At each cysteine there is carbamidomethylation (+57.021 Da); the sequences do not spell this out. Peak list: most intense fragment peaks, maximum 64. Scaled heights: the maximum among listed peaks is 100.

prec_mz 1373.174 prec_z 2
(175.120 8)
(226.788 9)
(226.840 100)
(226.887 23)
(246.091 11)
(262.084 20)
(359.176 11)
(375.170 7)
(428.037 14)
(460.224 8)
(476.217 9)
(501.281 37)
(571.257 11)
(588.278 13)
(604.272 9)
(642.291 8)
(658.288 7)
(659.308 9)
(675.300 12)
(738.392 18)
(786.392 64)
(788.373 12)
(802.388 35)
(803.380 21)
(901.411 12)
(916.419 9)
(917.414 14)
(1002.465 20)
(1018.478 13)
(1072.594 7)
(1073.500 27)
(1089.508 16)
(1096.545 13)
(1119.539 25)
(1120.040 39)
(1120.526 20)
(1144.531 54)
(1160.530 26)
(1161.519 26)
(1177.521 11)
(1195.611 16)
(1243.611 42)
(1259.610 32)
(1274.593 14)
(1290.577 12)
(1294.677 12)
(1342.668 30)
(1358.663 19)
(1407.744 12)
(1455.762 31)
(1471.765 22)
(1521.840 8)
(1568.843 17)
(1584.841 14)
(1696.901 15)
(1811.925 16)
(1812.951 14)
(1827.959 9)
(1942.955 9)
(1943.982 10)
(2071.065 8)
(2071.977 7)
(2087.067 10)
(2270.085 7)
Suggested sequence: NMITGAAQM[Oxidation]DGAILVVAATDGPMPQTR (0.55); NM[Oxidation]ITGAAQMDGAILVVAATDGPMPQTR (0.40)
Same sequence; the site is what is uncertain.
From protein: Elongation factor Tu (tufA, P0A6N3) | Organism: Escherichia coli
Annotation (best match): y1 at 175.120; b2 at 246.091; b3 at 359.176; b4 at 460.224; y4 at 501.281; b6-NH3 at 571.257; b6 at 588.278; b7-NH3 at 642.291; b7 at 659.308; y7 at 786.392; y8 at 901.411; y9 at 1002.465; y10 at 1073.500; y11 at 1144.531; y12 at 1243.611; b13 at 1290.577; y13 at 1342.668; y14 at 1455.762; y15 at 1568.843; y17 at 1696.901; y18 at 1811.925; b20-NH3 at 1942.955

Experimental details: The sample was prepared from Escherichia coli. Sample details: material: cells. Enzyme used for proteolysis: trypsin. Fragmentation was carried out by HCD.